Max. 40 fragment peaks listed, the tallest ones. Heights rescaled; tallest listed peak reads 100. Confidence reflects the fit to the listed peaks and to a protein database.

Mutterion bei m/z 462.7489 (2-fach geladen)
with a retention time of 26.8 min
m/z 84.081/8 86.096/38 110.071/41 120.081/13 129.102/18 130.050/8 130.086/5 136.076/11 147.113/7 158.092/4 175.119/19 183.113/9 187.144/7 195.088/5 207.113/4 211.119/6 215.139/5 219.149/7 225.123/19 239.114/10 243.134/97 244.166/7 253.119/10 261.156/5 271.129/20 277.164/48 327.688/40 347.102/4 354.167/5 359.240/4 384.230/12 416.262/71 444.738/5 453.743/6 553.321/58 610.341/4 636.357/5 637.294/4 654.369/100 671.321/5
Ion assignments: 175.119 -> y1 | 359.240 -> y3 | 416.262 -> y4 | 553.321 -> y5 | 277.164 -> y5++ | 654.369 -> y6 | 327.688 -> y6++ | 384.230 -> y7++ | 271.129 -> b2 | 637.294 -> b6 | 158.092 -> y1-NH3 | 636.357 -> y6-H2O | 253.119 -> b2-H2O | 354.167 -> b3-H2O | 130.050 -> a1 | 243.134 -> a2 | 453.743 -> parent-H2O++ | 187.144 -> IT-CO internal | 195.088 -> HG internal | 211.119 -> TH-CO internal | 215.139 -> IT internal | 239.114 -> TH internal | 86.096 -> imm. L/I | 110.071 -> imm. H
Hits:
  [+42.0106]-DITHGAIR - 0.80
  anything else - 0.20

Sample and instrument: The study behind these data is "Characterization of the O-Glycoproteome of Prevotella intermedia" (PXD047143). Sample origin: Prevotella intermedia ATCC 25611 = DSM 20706. The sample: strain: ATCC 25611. Peptides were generated by digestion with trypsin. The instrument was Orbitrap Fusion Lumos.